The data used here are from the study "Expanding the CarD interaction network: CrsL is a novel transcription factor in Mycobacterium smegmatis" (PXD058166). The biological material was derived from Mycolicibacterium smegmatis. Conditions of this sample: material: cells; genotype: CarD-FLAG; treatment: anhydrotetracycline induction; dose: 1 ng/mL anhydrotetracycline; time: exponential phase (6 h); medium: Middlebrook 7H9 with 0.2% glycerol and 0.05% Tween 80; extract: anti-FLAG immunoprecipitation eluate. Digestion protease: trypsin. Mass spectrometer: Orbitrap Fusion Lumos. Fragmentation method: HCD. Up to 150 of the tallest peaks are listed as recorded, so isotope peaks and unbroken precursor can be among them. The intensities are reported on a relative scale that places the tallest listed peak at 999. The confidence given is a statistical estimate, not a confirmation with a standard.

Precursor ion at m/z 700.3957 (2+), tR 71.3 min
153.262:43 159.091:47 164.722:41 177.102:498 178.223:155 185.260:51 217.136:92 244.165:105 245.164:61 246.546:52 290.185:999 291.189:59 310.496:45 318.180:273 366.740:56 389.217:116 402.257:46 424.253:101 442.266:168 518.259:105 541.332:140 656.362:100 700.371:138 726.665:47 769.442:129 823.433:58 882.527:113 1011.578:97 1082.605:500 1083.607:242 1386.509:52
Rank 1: [Carbamidomethyl]-FLAELLDVPTPK
Chance of being right: 0.65
Competing matches: none of these - 0.35
Peaks accounted for: 177.102 (a1), 244.165 (y2), 290.185 (a2), 291.189 (a2 M+1), 318.180 (b2), 389.217 (b3), 424.253 (y4-H2O), 442.266 (y4), 518.259 (b4), 541.332 (y5), 656.362 (y6), 769.442 (y7), 882.527 (y8), 1011.578 (y9), 1082.605 (y10), 1083.607 (y10 M+1)